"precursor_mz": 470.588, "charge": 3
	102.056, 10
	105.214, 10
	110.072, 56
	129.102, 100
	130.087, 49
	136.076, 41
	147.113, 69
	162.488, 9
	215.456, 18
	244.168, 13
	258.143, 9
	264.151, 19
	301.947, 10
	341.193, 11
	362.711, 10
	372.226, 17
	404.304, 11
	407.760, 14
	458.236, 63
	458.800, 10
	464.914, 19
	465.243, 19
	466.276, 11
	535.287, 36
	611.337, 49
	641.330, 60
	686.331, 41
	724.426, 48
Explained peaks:
- 147.113: y(1)
- 341.193: y(3)
- 611.337: y(5)
- 724.426: y(6)
- 362.711: y(6)²⁺
- 458.236: b(4)
- 686.331: b(6)
- 535.287: b(9)²⁺
- 129.102: y(1)-H2O
- 130.087: y(1)-NH3
- 464.914: precursor-NH3³⁺
- 110.072: imm. H
- 465.243: precursor-NH3³⁺ isotope
Top candidate: RVDSPMLNRHGK
Reliability: probable
Modified residues: none; Elemental formula: C58H100N22O17S; Monoisotopic mass: 1408.7358 Da; From protein: Serine/threonine-protein kinase BRSK2 (Brsk2, Q69Z98); Neutral mass: 1408.742 Da; Order not shown by the fragments: R1-S4, P5-M6, N8-R9, H10-G11

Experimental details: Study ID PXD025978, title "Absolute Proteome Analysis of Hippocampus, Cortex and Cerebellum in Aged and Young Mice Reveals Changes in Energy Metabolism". Biological source: Mus musculus. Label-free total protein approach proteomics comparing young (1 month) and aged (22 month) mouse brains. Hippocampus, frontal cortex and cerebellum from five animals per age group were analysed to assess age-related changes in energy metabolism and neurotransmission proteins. Conditions of this sample: strain: C57BL/10J; extract: SDS lysate, MED FASP LysC and trypsin digest. Cleaved with trypsin. The instrument was Q Exactive HF, and the fragmentation method was HCD.